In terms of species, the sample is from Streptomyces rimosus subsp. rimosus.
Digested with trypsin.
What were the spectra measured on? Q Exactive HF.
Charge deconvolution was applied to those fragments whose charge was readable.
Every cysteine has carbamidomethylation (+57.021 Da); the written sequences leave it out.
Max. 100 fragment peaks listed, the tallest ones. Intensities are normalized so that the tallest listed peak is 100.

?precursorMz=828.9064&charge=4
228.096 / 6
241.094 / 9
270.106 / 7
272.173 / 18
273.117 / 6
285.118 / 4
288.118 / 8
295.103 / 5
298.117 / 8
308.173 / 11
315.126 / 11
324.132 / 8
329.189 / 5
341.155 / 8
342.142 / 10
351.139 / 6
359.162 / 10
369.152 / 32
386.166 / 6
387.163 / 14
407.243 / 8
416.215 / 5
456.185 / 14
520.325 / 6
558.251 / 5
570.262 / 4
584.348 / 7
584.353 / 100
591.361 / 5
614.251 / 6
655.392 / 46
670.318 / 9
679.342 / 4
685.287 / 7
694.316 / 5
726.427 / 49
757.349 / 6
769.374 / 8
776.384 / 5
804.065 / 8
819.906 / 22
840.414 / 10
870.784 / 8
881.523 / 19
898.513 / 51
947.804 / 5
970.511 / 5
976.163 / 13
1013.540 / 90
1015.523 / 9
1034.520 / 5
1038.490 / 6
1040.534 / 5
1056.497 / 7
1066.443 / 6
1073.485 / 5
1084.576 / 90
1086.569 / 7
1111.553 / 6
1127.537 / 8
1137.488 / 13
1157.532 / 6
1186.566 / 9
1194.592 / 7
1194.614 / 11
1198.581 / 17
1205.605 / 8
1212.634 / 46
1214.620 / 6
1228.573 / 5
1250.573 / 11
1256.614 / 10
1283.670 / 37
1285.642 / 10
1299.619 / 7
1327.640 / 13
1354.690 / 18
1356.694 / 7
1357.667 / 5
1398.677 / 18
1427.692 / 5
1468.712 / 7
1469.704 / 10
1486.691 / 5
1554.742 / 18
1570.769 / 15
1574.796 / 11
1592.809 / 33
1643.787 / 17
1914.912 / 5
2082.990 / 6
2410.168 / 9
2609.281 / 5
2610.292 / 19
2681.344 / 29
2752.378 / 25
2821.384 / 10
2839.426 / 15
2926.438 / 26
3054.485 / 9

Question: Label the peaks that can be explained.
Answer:
| m/z | ion |
|---|---|
| 272.173 | y2 |
| 584.353 | y5 |
| 655.392 | y6 |
| 726.427 | y7 |
| 898.513 | y9 |
| 1013.540 | y10 |
| 1084.576 | y11 |
| 1212.634 | y12 |
| 1283.670 | y13 |
| 1354.690 | y14 |
| 1570.769 | y16 |
| 2410.168 | y24 |
| 1205.605 | y24++ |
| 804.065 | y24+++ |
| 2610.292 | y26 |
| 870.784 | y26+++ |
| 2681.344 | y27 |
| 2752.378 | y28 |
| 2839.426 | y29 |
| 2926.438 | y30 |
| 976.163 | y30+++ |
| 3054.485 | y32 |
| 387.163 | b6 |
| 1194.614 | y12-H2O |
| 1034.520 | y21-H2O++ |
| 2821.384 | y29-H2O |
| 241.094 | b4-H2O |
| 298.117 | b5-H2O |
| 369.152 | b6-H2O |
| 456.185 | b7-H2O |
| 614.251 | b9-H2O |
| 685.287 | b10-H2O |
| 2082.990 | b24-H2O |
| 270.106 | int(ASE-H2O) |
| 273.117 | int(SGGA) |
| 288.118 | int(ASE) |
| 386.166 | int(AQAD) |

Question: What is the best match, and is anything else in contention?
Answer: GGSGGASSAAVTPARDESIASEAAQADATAAPSKPR [99%]

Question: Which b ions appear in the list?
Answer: b6.

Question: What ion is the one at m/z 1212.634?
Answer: m/z 1212.634 is due to y12, that is, the last 12 residues (QADATAAPSKPR), charge 1+.

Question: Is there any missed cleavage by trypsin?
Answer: After R15; 1 in total.

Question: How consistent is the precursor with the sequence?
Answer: Calc. m/z 828.9067, error -0.4 ppm.